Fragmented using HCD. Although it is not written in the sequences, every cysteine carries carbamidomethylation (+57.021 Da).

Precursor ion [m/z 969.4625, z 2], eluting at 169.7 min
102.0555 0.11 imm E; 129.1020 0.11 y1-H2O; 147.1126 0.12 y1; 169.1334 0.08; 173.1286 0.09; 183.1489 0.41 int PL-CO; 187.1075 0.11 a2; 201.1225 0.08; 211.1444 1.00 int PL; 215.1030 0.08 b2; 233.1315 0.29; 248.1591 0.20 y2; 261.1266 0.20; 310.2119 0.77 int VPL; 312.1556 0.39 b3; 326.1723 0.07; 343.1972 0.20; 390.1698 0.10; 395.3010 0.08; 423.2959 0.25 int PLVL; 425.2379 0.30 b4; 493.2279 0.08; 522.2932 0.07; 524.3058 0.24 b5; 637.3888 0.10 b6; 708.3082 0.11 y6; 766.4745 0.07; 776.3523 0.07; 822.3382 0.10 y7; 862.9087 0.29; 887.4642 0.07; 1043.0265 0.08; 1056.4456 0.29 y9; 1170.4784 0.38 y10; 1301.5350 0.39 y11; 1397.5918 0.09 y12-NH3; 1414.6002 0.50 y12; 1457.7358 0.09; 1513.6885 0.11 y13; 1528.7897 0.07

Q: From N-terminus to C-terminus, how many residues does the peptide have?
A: 17 residues in total.

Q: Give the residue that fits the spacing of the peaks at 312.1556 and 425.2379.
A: Peak-to-peak difference 113.0823; matches leucine or isoleucine (L/I), residue mass 113.0841.

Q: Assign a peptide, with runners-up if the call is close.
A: DVPLVLMNSFNTDEDTK
Probability: 99%

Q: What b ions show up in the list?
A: b2, b3, b4, b5 and b6.

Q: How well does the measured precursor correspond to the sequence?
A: The theoretical value, m/z 969.4617, yields a relative error of +0.8 ppm.